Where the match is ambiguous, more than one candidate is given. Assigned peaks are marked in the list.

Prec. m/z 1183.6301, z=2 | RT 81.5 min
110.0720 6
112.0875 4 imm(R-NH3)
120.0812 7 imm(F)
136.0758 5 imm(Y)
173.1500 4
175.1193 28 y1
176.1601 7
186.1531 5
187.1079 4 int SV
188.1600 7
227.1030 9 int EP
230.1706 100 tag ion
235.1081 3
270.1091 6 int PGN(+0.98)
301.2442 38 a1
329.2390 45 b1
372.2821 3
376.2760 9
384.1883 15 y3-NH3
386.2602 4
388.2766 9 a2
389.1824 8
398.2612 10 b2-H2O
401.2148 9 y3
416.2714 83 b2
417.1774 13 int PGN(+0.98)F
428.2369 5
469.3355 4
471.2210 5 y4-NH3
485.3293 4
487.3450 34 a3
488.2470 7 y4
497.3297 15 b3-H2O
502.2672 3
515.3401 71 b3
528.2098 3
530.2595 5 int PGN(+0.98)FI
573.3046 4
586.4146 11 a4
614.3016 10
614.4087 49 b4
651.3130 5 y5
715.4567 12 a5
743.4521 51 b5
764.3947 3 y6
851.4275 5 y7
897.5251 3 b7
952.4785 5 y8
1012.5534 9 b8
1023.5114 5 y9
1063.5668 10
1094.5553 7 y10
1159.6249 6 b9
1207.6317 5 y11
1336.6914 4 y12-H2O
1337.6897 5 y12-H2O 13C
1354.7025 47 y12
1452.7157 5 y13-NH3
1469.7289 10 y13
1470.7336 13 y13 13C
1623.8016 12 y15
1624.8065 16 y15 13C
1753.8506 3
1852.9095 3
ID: (+229.16)-VSVVEPGN(+0.98)FIAATSLYSPER
Confidence in the match: 99%
Mods: a TMT 6/10/11-plex tag on the N-terminus and deamidation on N8
Elemental formula: C104[13C]4H169N24[15N]O34
Calculated monoisotopic mass: 2365.2368 Da
Bonds covered: 17 of 19
Source protein: D-beta-hydroxybutyrate dehydrogenase, mitochondrial (Bdh1, Q80XN0)
Location: 233-252
Precursor neutral mass: 2365.246 Da
Order not shown by the fragments: P6-G7, P18-E19

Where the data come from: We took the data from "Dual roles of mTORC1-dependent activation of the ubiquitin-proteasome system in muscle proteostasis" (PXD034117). Material from Mus musculus was analysed. Conditions of this sample: material: skeletal muscle. The protease here was trypsin. Instrument: Q Exactive HF.